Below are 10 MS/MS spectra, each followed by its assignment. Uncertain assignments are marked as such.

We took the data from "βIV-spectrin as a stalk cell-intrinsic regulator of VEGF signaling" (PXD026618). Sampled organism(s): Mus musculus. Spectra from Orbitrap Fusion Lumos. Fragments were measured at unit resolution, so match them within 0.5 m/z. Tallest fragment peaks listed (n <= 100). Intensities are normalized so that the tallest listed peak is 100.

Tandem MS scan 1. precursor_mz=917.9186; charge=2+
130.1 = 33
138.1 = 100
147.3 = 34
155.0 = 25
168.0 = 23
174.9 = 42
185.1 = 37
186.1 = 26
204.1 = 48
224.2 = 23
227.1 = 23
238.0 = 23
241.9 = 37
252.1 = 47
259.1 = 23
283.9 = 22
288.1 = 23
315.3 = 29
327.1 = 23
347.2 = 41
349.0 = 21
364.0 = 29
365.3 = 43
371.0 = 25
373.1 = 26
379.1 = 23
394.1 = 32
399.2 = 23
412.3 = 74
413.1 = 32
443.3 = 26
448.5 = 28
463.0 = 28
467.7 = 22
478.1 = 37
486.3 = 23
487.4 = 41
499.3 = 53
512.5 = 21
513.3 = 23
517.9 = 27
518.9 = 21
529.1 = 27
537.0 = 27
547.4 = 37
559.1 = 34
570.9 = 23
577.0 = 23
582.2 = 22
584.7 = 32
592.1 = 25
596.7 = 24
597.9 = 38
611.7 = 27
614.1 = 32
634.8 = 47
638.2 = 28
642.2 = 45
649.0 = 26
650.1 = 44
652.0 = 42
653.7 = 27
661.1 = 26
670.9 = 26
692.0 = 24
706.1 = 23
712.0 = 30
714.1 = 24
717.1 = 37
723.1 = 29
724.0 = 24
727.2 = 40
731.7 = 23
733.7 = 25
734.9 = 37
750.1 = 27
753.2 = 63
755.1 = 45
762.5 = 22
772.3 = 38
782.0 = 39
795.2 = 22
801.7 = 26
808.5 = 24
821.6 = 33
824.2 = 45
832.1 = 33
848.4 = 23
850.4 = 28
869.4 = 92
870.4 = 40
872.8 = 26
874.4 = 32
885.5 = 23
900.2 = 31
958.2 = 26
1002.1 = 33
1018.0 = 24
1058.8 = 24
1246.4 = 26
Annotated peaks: no assignments
Leading candidate: unidentified
Precursor neutral mass: 1833.823 Da

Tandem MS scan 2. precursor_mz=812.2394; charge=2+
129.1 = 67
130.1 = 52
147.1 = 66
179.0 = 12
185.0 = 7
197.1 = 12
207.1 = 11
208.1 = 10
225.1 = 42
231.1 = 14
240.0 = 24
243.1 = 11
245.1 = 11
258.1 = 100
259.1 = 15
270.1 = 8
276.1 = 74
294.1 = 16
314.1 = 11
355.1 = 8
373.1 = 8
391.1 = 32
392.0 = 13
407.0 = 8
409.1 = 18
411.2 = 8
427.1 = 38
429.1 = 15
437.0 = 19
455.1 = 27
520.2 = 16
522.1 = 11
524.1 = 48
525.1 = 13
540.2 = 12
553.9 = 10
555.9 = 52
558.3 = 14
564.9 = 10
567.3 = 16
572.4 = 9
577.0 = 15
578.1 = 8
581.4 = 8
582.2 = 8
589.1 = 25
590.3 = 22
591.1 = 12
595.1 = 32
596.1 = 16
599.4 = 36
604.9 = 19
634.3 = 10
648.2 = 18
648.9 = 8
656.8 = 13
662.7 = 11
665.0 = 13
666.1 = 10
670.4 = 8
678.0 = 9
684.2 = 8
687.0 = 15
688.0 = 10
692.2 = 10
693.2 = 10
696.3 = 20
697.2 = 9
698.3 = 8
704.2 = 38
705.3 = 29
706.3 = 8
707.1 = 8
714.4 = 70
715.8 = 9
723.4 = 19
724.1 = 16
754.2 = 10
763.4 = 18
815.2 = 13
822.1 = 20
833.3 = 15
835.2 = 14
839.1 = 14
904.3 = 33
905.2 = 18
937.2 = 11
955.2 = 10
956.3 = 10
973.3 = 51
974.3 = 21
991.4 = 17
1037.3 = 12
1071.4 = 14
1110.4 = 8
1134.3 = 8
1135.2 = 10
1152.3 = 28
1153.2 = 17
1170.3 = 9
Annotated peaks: 147.1: y1, 276.1: y2, 391.1: y3, 520.2: y4, 231.1: b2, 455.1: b4, 822.1: b7, 937.2: b8, 129.1: y1-H2O, 258.1: y2-H2O, 373.1: y3-H2O, 589.1: y5-H3PO4, 704.2: y6-H3PO4, 833.3: y7-H3PO4, 904.3: y8-H3PO4, 1071.4: y9-H3PO4, 1152.3: y9-NH3, 437.0: b4-H2O, 524.1: b5-H3PO4, 595.1: b6-H3PO4, 1135.2: b10-H3PO4, 763.4: precursor-H3PO4++, 525.1: b5-H3PO4 iso1, 596.1: b6-H3PO4 iso1, 905.2: y8-H3PO4 iso1, 1153.2: y9-NH3 iso1
Leading candidate: DDSHS[Phospho]AEDS[Phospho]EDEK
Confidence in the match: probable, 90%
Competing matches: DDS[Phospho]HSAEDS[Phospho]EDEK, outside chance, 5%
Same sequence; the site is what is uncertain.
Mods: phosphorylation on S5 and phosphorylation on S9
Elemental formula: C55H84N16O37P2
Monoisotopic mass: 1622.4659 Da
Precursor mass error: -1.0 ppm
Cleavages seen: 8 of 12
Organism: Mus musculus
Precursor neutral mass: 1622.464 Da

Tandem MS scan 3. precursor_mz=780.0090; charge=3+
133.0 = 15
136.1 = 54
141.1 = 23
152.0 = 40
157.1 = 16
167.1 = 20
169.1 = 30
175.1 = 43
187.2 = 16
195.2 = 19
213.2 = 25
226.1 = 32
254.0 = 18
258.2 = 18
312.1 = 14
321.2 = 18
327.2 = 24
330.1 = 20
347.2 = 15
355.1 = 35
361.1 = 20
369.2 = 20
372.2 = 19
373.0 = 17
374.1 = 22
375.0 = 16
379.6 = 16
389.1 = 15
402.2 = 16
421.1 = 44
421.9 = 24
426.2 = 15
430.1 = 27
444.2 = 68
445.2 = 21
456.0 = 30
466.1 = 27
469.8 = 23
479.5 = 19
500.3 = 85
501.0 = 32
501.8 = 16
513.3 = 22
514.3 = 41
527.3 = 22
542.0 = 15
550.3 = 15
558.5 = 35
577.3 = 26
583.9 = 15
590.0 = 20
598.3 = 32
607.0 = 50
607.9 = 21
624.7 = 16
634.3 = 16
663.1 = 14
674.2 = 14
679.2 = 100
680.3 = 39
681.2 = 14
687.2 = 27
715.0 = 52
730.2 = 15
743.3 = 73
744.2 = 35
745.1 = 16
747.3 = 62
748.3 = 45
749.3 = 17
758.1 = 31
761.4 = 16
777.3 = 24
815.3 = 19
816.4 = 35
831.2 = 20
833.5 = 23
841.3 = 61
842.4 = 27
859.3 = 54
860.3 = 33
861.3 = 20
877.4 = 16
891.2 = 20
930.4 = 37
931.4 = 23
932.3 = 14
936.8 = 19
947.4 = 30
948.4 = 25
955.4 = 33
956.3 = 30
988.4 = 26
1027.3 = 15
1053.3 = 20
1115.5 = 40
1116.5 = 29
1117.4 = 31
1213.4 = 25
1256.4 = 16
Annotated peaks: 175.1: y1, 312.1: y2, 456.0: y4, 947.4: y9, 1115.5: y11, 558.5: y11++, 607.0: y12++, 254.0: b2, 679.2: b7, 226.1: a2, 157.1: y1-H2O or y2++, 369.2: y3 or b3, 680.3: b7 iso1, 1116.5: y11 iso1
Leading candidate: RPDAPAAS[Phospho]LS[Phospho]PPAAEPGHSGHR
Confidence in the match: secure, 99%
Mods: phosphorylation on S8 and phosphorylation on S10
Elemental formula: C92H146N32O36P2
Monoisotopic mass: 2337.0053 Da
Precursor mass error: -0.0 ppm
Cleavages seen: 8 of 21
Organism: Mus musculus
Precursor neutral mass: 2337.005 Da

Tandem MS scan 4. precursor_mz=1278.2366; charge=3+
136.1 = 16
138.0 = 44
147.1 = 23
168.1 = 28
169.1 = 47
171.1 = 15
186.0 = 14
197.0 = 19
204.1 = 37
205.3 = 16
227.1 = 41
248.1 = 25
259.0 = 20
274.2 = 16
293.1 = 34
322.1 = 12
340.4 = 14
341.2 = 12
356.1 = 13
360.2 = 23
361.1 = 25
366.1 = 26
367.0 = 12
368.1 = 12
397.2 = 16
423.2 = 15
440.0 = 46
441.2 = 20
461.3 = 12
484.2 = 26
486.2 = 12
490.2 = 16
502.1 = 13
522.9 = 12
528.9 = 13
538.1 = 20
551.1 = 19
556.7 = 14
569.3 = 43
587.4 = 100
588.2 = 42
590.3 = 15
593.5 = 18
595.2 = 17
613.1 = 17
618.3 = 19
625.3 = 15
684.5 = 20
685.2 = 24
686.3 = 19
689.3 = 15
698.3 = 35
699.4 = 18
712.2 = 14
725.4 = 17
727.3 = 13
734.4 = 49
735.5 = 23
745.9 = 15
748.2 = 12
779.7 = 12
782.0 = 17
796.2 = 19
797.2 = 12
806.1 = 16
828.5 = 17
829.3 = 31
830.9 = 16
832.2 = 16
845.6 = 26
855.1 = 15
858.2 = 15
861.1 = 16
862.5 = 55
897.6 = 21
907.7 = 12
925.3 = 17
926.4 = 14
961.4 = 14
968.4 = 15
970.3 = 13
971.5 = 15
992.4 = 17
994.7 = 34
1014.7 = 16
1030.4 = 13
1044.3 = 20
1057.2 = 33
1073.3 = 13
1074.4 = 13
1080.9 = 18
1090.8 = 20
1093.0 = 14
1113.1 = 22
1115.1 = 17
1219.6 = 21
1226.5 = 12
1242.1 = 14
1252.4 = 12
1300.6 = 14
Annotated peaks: no assignments
Leading candidate: no confident match
Precursor neutral mass: 3831.688 Da

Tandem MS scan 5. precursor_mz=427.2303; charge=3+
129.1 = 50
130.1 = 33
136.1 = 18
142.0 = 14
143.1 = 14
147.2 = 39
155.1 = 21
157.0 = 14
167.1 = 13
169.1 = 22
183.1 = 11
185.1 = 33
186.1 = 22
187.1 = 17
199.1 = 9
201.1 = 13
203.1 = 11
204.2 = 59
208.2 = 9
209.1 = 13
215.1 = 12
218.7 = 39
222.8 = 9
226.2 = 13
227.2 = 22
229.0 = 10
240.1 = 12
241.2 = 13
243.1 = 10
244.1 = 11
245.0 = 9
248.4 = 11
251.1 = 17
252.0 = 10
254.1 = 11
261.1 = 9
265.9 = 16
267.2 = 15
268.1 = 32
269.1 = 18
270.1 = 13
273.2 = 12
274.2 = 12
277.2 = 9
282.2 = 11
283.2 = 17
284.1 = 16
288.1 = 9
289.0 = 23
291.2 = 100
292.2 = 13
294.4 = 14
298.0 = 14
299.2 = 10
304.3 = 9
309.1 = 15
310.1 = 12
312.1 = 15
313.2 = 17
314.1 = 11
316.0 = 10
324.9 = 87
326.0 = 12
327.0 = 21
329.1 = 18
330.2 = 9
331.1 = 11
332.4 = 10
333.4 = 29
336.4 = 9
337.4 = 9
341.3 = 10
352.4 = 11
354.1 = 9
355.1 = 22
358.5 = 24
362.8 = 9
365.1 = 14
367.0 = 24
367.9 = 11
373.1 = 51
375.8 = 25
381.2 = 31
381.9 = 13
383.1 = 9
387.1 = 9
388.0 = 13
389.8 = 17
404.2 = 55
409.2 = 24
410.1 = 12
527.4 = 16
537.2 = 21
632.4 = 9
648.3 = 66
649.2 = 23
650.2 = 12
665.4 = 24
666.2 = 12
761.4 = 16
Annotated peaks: 147.2: y1, 204.2: y2, 291.2: y3, 404.2: y4, 632.4: y6, 648.3: b5, 324.9: b5++, 129.1: y1-H2O, 267.2: b2-H2O, 665.4: b6-H3PO4, 649.2: b5 iso1, 666.2: b6-H3PO4 iso1
Leading candidate: KRPVS[Phospho]DLLSGK
Confidence in the match: secure, 99%
Mods: phosphorylation on S5
Elemental formula: C52H95N16O19P
Monoisotopic mass: 1278.6697 Da
Precursor mass error: -0.5 ppm
Cleavages seen: 5 of 10
Organism: Mus musculus
Precursor neutral mass: 1278.669 Da

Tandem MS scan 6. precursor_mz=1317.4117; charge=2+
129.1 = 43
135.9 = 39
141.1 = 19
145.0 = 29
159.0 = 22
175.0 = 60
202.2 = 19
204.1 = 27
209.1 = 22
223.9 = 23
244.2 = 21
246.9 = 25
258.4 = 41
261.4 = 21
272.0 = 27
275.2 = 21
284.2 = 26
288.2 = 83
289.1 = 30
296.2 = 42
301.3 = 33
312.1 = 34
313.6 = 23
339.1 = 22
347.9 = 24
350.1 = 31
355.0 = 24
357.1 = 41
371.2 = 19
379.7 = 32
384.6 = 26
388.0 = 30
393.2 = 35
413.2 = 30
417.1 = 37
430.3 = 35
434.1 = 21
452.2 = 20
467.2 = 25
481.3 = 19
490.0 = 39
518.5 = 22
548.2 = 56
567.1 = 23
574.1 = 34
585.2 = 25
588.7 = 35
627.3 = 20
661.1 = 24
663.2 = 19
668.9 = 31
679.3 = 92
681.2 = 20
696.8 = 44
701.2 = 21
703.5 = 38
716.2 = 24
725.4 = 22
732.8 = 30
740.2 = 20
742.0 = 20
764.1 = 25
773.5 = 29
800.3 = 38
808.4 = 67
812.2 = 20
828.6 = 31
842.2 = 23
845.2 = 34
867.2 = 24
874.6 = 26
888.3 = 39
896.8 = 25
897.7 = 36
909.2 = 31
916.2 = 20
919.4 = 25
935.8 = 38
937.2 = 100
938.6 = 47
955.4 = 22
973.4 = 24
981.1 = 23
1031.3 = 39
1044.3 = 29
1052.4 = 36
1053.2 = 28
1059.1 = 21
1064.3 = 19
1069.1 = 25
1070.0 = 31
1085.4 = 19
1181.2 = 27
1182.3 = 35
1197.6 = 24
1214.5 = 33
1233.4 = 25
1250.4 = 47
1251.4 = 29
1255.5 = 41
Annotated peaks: 175.0: y1, 288.2: y2, 417.1: y3, 548.2: y4, 679.3: y5, 808.4: y6, 937.2: y7, 1052.4: y8, 244.2: b3, 430.3: b5, 1250.4: y10-H3PO4, 1182.3: y19-H3PO4++, 145.0: a2, 135.9: immonium Y, 1053.2: y8 iso1, 1251.4: y10-H3PO4 iso1
Leading candidate: TAAGEYDS[Phospho]DS[Phospho]ES[Phospho]EDEEMMEIR
Confidence in the match: favoured, 80%
Competing matches: TAAGEY[Phospho]DS[Phospho]DSES[Phospho]EDEEMMEIR, outside chance, 5%; TAAGEY[Phospho]DSDS[Phospho]ES[Phospho]EDEEMMEIR, outside chance, 5%
Same sequence; the site is what is uncertain.
Organism: Mus musculus
Precursor neutral mass: 2632.809 Da

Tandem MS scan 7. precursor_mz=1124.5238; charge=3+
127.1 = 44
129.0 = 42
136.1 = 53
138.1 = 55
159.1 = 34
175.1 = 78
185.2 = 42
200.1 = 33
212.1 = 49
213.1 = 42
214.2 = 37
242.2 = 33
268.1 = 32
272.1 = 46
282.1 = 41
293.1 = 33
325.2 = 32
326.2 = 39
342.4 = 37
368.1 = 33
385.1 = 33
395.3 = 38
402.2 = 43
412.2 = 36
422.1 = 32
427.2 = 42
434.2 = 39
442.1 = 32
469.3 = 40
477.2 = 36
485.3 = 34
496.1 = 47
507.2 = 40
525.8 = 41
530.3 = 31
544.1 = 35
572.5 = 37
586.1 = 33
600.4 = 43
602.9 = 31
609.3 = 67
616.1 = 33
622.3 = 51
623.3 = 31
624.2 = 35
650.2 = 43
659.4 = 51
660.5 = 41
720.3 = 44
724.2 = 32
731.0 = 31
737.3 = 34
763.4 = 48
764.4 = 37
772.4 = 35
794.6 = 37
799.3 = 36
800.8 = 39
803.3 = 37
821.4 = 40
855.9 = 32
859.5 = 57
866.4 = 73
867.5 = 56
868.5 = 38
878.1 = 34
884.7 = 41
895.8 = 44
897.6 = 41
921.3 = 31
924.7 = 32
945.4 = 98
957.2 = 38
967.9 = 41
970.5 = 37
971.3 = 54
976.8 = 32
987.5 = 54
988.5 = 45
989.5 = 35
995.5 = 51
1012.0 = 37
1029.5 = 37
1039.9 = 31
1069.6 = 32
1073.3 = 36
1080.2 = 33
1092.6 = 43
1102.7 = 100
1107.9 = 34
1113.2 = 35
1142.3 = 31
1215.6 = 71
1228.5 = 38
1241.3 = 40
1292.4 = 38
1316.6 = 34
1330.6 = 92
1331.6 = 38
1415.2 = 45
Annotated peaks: 175.1: y1, 402.2: y3, 530.3: y4, 659.4: y5, 772.4: y6, 859.5: y7, 987.5: y8, 1102.7: y9, 1215.6: y10, 1330.6: y11, 945.4: b8, 1029.5: y19++ or b21-H3PO4++, 1331.6: y11 iso1
Leading candidate: VT[Phospho]NGVHQEPNTGSSPGSPTLDIDQSIEQLNR at M+1
Confidence in the match: favoured, 70%
Competing matches: VTNGVHQEPNTGSS[Phospho]PGSPTLDIDQSIEQLNR at M+1, outside chance, 5%; VTNGVHQEPNTGSSPGS[Phospho]PTLDIDQSIEQLNR at M+1, outside chance, 5%; VT[Phospho]NGVHQEPN[Deamidated]TGSSPGSPTLDIDQSIEQLNR, outside chance, 5%
Organism: Mus musculus
Precursor neutral mass: 3370.550 Da (M+1 peak)

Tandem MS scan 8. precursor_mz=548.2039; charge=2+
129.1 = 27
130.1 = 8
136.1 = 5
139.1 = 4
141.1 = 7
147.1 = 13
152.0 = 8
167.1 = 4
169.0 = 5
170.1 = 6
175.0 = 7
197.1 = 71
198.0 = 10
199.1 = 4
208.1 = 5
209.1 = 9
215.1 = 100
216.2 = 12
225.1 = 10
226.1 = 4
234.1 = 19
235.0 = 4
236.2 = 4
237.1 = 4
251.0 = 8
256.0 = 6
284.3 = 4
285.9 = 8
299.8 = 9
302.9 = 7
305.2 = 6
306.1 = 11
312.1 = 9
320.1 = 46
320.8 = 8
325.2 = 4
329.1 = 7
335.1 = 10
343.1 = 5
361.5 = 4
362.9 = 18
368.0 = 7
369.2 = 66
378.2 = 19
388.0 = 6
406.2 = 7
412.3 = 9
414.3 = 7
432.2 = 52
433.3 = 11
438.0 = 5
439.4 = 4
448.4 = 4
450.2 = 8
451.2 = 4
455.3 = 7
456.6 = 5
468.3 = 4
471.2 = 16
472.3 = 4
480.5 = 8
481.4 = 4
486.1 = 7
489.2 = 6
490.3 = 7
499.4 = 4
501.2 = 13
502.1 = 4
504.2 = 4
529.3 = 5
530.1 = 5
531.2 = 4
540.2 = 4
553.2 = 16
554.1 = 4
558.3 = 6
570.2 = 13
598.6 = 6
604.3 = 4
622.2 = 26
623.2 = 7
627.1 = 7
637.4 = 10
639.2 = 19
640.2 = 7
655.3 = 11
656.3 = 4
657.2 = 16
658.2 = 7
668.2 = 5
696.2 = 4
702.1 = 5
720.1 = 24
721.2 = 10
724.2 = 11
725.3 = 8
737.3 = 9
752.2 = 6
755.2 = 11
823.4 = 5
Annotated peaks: 147.1: y1, 234.1: y2, 335.1: y3, 432.2: y4, 129.1: y1-H2O, 414.3: y4-H2O, 501.2: y5-H3PO4, 668.2: y6-H2O, 755.2: y7-H3PO4, 225.1: b2-H2O, 312.1: b3-H3PO4, 215.1: a2, 433.3: y4 iso1, 502.1: y5-H3PO4 iso1
Leading candidate: EIS[Phospho]SS[Phospho]PTSK
Confidence in the match: uncertain, 55%
Competing matches: EISS[Phospho]S[Phospho]PTSK, uncertain, 40%; EIS[Phospho]S[Phospho]SPTSK, outside chance, 5%
Same sequence; the site is what is uncertain.
Organism: Mus musculus
Precursor neutral mass: 1094.393 Da

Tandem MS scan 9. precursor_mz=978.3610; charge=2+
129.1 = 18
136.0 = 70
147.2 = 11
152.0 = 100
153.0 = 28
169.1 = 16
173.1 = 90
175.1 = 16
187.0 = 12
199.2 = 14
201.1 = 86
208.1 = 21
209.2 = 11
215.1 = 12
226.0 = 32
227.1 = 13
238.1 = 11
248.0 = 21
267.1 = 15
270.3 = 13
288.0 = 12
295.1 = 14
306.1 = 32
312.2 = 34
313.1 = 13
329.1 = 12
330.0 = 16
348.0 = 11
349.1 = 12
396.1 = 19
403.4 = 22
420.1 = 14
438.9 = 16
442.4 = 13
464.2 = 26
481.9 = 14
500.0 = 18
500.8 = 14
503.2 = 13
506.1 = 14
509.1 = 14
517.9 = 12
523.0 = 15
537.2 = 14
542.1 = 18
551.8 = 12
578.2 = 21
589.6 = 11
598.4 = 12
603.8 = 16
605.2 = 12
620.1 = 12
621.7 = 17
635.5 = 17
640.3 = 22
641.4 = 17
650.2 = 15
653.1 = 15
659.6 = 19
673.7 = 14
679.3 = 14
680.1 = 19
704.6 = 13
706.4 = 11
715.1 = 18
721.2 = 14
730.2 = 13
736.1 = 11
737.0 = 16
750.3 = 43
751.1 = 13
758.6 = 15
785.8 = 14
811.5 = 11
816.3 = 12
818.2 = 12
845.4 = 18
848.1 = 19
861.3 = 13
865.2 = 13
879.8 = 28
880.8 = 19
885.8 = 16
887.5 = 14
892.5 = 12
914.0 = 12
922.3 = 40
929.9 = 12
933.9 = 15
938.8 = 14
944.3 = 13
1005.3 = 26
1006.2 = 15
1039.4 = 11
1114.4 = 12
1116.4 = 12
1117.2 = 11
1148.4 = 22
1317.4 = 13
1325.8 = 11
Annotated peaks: 147.2: y1, 248.0: y2, 349.1: y3, 464.2: y4, 578.2: y5, 750.3: y7, 865.2: y8, 922.3: y9, 673.7: y13++, 201.1: b2, 129.1: y1-H2O, 1005.3: y10-H3PO4, 173.1: a2, 751.1: y7 iso1, 1006.2: y10-H3PO4 iso1
Leading candidate: TVLES[Phospho]GGET[Phospho]GDGDNDTTK
Confidence in the match: favoured, 80%
Competing matches: T[Phospho]VLES[Phospho]GGETGDGDNDTTK, outside chance, 10%; T[Phospho]VLESGGET[Phospho]GDGDNDTTK, outside chance, 5%
Same sequence; the site is what is uncertain.
Organism: Mus musculus
Precursor neutral mass: 1954.707 Da

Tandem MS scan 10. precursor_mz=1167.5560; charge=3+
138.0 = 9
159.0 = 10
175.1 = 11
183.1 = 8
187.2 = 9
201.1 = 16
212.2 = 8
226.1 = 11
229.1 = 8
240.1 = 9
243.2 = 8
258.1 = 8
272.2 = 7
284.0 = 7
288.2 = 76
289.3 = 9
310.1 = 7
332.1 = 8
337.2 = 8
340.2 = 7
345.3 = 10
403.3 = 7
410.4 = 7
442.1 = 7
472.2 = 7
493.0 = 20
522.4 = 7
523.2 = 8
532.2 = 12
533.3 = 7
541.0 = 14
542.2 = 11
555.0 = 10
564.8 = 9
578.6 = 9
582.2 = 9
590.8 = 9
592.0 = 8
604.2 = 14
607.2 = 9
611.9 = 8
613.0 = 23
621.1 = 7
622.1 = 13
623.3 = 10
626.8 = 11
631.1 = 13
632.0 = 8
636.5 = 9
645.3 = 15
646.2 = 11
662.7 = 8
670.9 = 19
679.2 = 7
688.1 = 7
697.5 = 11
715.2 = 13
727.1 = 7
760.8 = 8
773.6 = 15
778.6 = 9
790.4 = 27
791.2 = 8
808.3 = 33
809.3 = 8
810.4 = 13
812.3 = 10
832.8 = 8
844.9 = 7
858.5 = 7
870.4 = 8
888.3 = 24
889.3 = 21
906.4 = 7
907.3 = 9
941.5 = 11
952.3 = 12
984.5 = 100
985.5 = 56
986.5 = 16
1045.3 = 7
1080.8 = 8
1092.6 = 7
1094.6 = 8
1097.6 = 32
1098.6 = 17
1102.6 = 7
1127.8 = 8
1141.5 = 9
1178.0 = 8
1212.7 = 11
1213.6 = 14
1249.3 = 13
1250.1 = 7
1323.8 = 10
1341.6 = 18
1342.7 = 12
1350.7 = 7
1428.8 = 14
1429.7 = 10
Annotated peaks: 175.1: y1, 288.2: y2, 403.3: y3, 532.2: y4, 645.3: y5, 984.5: y8, 1097.6: y9, 1212.7: y10, 1341.6: y11, 1428.8: y12, 1249.3: y24++, 229.1: b2, 636.5: b11++, 907.3: b17++, 870.4: y7-NH3, 906.4: b8-H3PO4, 858.5: b17-H3PO4++, 201.1: a2, 715.2: y20+++ or y12++, 773.6: b15-H3PO4++ or y6, 985.5: y8 iso1, 1098.6: y9 iso1, 1342.7: y11 iso1, 1429.7: y12 iso1
Leading candidate: EVS[Phospho]SRPST[Phospho]PGLSVVSGISATSEDIPNKIEDLR
Confidence in the match: outside chance, 25%
Competing matches: EVSS[Phospho]RPST[Phospho]PGLSVVSGISATSEDIPNKIEDLR, outside chance, 25%; EVSS[Phospho]RPS[Phospho]TPGLSVVSGISATSEDIPNKIEDLR, outside chance, 10%; EVS[Phospho]SRPS[Phospho]TPGLSVVSGISATSEDIPNKIEDLR, outside chance, 10%
Same sequence; the site is what is uncertain.
Precursor neutral mass: 3499.646 Da